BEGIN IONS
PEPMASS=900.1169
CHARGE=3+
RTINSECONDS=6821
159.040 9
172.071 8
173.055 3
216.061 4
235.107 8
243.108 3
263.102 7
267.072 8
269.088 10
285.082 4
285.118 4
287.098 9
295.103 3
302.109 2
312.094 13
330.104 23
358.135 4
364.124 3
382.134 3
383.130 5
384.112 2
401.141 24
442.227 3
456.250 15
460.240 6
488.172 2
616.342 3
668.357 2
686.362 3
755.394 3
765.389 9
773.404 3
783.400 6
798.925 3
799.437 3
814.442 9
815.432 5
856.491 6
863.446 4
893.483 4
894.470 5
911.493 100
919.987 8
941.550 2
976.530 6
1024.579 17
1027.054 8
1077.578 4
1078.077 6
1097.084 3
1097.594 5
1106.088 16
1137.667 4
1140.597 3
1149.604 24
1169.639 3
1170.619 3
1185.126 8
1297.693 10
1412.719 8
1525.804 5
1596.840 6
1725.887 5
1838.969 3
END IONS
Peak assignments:
460.240  y4
616.342  y5 +R
814.442  y7 +PT
911.493  y8 +P
456.250  y8(2+)
1024.579  y9 +L
1137.667  y10 +I
1297.693  y11 +C[+57.0215]
1412.719  y12 +D
1525.804  y13 +L
1596.840  y14 +A
798.925  y14(2+)
1725.887  y15 +E
863.446  y15(2+)
1838.969  y16 +L
919.987  y16(2+)
976.530  y17(2+) +L
1027.054  y18(2+) +T
1077.578  y19(2+) +T
1106.088  y20(2+) +G
1149.604  y21(2+) +S
1185.126  y22(2+) +A
159.040  b1 +[+43.0058]-D
216.061  b2 +G
330.104  b3 +N
401.141  b4 +A
488.172  b5 +S
442.227  y4-18
893.483  y8-18
894.470  y8-17
1097.084  y20-18(2+)
1140.597  y21-18(2+)
312.094  b3-18
383.130  b4-18
384.112  b4-17
302.109  a3
172.071  int(GN)
243.108  int(GNA)
1078.077  y19(2+) isotope
1097.594  y20-18(2+) isotope
Proposed peptide: [+43.0058]-DGNASGTTLLEALDC[+57.0215]ILPPTRPTDK (firm)
PTMs: carbamylation on the N-terminus and carbamidomethylation on C15
Formula: C113H188N32O42S
Theoretical neutral mass: 2697.3280 Da
Share of listed intensity explained: 78%
Observed mass: 2697.329 Da
Order not shown by the fragments: P19-T20, P22-K25

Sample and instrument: Species sampled: Homo sapiens. Conditions of this sample: strain: NB4; material: cells; medium: RPMI-1640; method: label-free nanoLC-MS/MS, Q Exactive, Top10 HCD. Proteolytic enzyme: trypsin. Frag. method: HCD.